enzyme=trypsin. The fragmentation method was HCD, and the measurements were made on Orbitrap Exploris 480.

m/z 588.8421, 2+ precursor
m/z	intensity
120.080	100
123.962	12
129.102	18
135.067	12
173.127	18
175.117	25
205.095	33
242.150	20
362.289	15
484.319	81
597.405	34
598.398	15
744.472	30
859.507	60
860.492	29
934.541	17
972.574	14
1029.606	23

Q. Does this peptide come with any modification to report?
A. No, none to report.

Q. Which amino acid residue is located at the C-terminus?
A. Arginine, symbol R.

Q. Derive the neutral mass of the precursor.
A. With 1.00728 as the proton mass, (m/z − 1.00728) × 2 = 1175.670 Da.

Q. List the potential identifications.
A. FGLDFIPLVR
Probability correct: 99%

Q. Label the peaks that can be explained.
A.
imm. F: 120.080
y4: 484.319
y7: 859.507
y5: 597.405
b2: 205.095
y6: 744.472
y1: 175.117
y9: 1029.606
y8: 972.574